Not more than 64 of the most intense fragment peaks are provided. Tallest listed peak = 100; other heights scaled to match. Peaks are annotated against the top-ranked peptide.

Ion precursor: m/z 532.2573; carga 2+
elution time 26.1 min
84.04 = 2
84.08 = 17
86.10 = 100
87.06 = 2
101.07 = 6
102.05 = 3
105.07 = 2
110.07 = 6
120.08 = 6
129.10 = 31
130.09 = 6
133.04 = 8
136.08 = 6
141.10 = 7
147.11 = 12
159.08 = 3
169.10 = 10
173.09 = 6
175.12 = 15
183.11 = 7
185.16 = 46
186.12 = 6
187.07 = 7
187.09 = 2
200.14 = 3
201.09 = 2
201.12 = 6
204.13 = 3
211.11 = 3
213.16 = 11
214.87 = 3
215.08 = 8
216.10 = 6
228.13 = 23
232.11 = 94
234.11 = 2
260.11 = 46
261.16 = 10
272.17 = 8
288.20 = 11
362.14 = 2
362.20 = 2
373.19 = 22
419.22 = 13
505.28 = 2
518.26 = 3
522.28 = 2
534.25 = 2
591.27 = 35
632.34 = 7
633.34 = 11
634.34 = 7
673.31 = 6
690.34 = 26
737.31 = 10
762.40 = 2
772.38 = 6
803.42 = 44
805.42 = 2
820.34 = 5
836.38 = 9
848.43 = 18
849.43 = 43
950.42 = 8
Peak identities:
- 147.11: y_1
- 261.16: y_2
- 737.31: y_6
- 836.38: y_7
- 950.42: y_8
- 228.13: b_2
- 129.10: y_1-H2O
- 130.09: y_1-NH3
- 673.31: y_6-CH4SO
- 772.38: y_7-CH4SO
- 211.11: b_2-NH3
- 200.14: a_2
- 362.14: int(VDM[Oxidation])
- 84.08: K-NH3 immonium
- 86.10: L/I immonium
- 87.06: N immonium
Peptide call: INVDM[Oxidation]VDNK
Confidence in the match: 0.99
PTMs: oxidation on M5 | Error: -1.4 ppm | Bonds covered: 5 of 8 | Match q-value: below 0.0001 | Stretches of unproven order: D4-D7
Likely also present: C[Carbamidomethyl]VLVGDGGTGK/2 at m/z 531.77, with y_2 204.13, b_2 260.11, y_4 362.20, b_3 373.19, y_5 419.22, y_6 534.25, y_7 591.27, y_8 690.34, y_9 803.42

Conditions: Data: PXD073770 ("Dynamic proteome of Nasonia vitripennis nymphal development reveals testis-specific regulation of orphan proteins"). Species sampled: Nasonia vitripennis. Digest: trypsin. Tandem mass spectra were obtained on Q Exactive HF.